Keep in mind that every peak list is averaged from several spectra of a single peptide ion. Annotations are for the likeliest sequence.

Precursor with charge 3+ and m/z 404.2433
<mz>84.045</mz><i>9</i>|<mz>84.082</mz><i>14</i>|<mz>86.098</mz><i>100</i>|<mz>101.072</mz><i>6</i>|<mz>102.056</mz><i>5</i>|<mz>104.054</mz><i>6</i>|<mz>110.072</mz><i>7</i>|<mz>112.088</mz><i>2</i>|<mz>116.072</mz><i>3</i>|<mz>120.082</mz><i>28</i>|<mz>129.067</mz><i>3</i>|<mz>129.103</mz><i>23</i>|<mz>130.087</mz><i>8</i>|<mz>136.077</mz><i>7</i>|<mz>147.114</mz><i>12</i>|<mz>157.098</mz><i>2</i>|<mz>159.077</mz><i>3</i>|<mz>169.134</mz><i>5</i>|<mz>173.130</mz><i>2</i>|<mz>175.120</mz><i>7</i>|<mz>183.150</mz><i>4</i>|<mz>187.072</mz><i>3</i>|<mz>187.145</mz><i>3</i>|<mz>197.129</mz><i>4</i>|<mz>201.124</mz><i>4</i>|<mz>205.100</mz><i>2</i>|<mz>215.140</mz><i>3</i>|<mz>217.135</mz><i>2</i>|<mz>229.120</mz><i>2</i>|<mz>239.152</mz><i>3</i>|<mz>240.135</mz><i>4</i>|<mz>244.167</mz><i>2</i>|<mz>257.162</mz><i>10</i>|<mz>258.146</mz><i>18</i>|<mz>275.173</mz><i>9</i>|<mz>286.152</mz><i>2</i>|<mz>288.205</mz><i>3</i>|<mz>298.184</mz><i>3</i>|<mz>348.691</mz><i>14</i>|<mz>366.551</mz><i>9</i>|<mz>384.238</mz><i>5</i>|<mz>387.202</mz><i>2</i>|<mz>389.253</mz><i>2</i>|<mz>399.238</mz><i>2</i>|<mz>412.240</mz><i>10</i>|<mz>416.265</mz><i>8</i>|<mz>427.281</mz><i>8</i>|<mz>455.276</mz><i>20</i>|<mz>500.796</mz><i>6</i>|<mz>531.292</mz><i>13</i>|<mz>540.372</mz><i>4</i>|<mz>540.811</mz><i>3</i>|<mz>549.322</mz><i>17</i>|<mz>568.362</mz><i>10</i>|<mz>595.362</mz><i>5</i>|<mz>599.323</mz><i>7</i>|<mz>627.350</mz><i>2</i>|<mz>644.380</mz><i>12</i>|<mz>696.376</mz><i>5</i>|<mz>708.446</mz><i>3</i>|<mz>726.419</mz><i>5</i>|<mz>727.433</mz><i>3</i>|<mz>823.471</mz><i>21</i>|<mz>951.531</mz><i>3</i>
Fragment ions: y1+ 147.114 | y2+ 275.173 | y8++ 500.796 | y9++ 549.322 | y9+++ 366.551 | b6+ 708.446 | y1-H2O+ 129.103 | y1-NH3+ 130.087 | y2-H2O+ 257.162 | y2-NH3+ 258.146 | y9-NH3++ 540.811 | a2+ 183.150 | internal RIE 399.238 | internal PVRIE 595.362 | imm E-H2O 84.045 | imm K-NH3 84.082 | imm L/I 86.098 | imm Q 101.072 | imm E 102.056 | imm R-NH3 112.088
Call: LPVRIELDQK [high, 98%]
Modified residues: none
Intensity explained: 49%
Residues whose order the peaks leave open: V3-E6, L7-D8

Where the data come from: The sample was sourced from Escherichia coli. The spectra were recorded with HCD fragmentation.